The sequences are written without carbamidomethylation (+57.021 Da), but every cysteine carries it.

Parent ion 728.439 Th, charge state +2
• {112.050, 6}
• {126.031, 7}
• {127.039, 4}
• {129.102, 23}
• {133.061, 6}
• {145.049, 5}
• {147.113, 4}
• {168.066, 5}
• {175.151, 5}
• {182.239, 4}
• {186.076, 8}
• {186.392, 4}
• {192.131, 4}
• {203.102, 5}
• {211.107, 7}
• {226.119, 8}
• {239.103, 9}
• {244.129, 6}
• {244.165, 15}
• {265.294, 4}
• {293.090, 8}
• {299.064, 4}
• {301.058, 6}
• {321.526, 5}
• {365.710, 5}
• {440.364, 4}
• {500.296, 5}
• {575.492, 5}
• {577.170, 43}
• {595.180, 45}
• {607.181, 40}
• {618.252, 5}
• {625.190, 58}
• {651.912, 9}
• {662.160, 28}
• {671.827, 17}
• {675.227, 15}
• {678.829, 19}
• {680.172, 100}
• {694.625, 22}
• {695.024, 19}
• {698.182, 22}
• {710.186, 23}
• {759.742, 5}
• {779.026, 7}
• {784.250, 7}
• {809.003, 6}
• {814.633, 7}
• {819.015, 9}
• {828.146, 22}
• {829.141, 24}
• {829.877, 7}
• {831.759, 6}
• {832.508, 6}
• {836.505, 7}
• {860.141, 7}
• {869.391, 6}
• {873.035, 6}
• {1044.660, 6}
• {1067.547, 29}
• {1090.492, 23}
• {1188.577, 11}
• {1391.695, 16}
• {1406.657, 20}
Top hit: unidentified
Observed mass: 1454.863 Da

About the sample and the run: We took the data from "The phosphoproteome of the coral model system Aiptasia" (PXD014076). Sampled organism(s): Exaiptasia diaphana. Experimental condition: material: whole anemones; extract: TiO2 phosphopeptide enrichment after high pH fractionation. The protein sample was treated with trypsin for digestion. Processing: isotope clusters collapsed and converted to charge 1; other peaks left as measured.